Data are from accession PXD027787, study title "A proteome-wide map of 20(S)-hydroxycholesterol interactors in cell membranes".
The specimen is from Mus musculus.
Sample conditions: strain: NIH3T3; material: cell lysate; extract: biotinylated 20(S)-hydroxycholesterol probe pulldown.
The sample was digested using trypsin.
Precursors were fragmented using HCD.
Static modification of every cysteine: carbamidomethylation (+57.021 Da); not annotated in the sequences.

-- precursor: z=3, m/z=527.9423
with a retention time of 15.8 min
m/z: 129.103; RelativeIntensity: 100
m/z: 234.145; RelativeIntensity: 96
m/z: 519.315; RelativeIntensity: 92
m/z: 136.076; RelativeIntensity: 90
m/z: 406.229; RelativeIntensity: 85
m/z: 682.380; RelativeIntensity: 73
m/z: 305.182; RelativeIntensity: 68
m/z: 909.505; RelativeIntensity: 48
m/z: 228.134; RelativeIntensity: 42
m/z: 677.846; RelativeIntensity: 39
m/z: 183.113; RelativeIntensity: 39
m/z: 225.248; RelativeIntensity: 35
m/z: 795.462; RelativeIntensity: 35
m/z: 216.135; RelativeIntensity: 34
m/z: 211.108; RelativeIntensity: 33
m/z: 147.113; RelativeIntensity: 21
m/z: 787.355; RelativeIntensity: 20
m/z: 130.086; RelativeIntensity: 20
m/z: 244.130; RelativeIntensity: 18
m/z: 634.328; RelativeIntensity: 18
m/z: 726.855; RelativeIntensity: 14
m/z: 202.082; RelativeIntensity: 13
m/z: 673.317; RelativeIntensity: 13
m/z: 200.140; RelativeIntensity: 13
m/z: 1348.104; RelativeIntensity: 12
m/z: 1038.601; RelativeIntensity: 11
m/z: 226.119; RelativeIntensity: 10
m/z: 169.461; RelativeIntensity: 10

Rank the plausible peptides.
INSDDKNLYLTASK
Confidence: 0.99

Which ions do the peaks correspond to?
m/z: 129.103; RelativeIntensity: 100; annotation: y1-H2O
m/z: 234.145; RelativeIntensity: 96; annotation: y2
m/z: 519.315; RelativeIntensity: 92; annotation: y5
m/z: 136.076; RelativeIntensity: 90; annotation: immonium Y
m/z: 406.229; RelativeIntensity: 85; annotation: y4
m/z: 682.380; RelativeIntensity: 73; annotation: y6
m/z: 305.182; RelativeIntensity: 68; annotation: y3
m/z: 909.505; RelativeIntensity: 48; annotation: y8
m/z: 228.134; RelativeIntensity: 42; annotation: b2
m/z: 677.846; RelativeIntensity: 39; annotation: y12++
m/z: 183.113; RelativeIntensity: 39; annotation: none
m/z: 225.248; RelativeIntensity: 35; annotation: none
m/z: 795.462; RelativeIntensity: 35; annotation: y7
m/z: 216.135; RelativeIntensity: 34; annotation: y2-H2O
m/z: 211.108; RelativeIntensity: 33; annotation: b2-NH3
m/z: 147.113; RelativeIntensity: 21; annotation: y1
m/z: 787.355; RelativeIntensity: 20; annotation: b7
m/z: 130.086; RelativeIntensity: 20; annotation: y1-NH3
m/z: 244.130; RelativeIntensity: 18; annotation: int. DK
m/z: 634.328; RelativeIntensity: 18; annotation: y11++
m/z: 726.855; RelativeIntensity: 14; annotation: none
m/z: 202.082; RelativeIntensity: 13; annotation: int. NS
m/z: 673.317; RelativeIntensity: 13; annotation: b6
m/z: 200.140; RelativeIntensity: 13; annotation: a2
m/z: 1348.104; RelativeIntensity: 12; annotation: none
m/z: 1038.601; RelativeIntensity: 11; annotation: none
m/z: 226.119; RelativeIntensity: 10; annotation: none
m/z: 169.461; RelativeIntensity: 10; annotation: none

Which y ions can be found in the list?
y1, y2, y3, y4, y5, y6, y7, y8, y11 and y12.

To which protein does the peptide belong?
Ras-related protein Rab-34 (Rab34, Q64008), residues 239 to 252; the same sequence is also encoded elsewhere (other genes: 1).

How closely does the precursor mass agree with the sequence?
Compared with the calculated m/z (527.9421), the error amounts to +0.3 ppm.